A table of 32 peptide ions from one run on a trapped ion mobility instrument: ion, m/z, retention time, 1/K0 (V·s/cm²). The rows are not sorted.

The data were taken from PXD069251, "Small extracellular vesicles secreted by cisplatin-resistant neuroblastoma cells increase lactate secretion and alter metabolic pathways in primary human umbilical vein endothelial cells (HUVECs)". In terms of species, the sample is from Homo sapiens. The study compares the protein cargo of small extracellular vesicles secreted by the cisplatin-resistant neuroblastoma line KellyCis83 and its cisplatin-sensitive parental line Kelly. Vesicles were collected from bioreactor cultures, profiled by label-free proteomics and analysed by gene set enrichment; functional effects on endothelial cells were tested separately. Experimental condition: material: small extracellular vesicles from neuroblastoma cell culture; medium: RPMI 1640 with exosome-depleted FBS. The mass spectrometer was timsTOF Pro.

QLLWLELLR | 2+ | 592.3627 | 57.0 min | 0.916
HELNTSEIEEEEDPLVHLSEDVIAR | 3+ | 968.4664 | 44.7 min | 1.046
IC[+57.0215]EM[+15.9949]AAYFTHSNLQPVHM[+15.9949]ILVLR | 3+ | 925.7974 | 38.6 min | 1.098
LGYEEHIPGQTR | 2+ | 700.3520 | 17.8 min | 1.008
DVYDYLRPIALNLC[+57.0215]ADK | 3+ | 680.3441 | 49.2 min | 0.882
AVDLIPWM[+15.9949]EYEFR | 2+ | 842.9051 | 49.4 min | 1.069
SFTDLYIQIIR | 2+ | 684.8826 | 49.2 min | 0.984
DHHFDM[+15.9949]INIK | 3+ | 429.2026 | 17.3 min | 0.760
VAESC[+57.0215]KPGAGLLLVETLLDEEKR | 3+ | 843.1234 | 47.8 min | 1.131
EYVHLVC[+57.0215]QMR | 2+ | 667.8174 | 21.7 min | 0.955
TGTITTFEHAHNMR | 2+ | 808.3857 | 14.7 min | 1.085
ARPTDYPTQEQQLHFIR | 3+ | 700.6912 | 24.1 min | 0.957
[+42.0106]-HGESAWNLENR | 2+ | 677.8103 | 21.6 min | 0.942
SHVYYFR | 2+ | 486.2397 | 14.9 min | 0.849
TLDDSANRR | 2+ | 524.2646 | 8.7 min | 0.859
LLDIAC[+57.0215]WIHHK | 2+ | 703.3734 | 35.4 min | 1.023
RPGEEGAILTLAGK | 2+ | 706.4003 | 25.8 min | 0.996
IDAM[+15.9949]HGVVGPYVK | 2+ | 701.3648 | 27.7 min | 1.005
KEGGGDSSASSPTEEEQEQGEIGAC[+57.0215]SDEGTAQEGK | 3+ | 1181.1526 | 16.7 min | 1.071
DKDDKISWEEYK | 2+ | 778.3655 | 19.4 min | 1.004
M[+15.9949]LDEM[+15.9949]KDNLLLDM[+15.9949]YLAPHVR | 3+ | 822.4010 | 37.7 min | 1.037
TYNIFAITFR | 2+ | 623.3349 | 48.2 min | 0.919
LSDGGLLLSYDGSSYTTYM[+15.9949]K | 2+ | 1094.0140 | 39.6 min | 1.230
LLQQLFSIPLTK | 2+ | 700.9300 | 50.7 min | 1.008
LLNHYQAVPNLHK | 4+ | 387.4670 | 18.3 min | 0.737
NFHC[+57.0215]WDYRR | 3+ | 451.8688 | 14.2 min | 0.751
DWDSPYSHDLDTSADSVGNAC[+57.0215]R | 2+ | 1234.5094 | 30.9 min | 1.228
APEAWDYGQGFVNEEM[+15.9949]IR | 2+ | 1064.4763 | 39.0 min | 1.176
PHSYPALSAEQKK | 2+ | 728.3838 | 10.0 min | 1.052
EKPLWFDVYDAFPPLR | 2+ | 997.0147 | 54.3 min | 1.176
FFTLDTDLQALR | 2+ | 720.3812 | 46.8 min | 1.019
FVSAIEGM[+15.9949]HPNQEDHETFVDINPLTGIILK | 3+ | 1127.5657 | 48.7 min | 1.111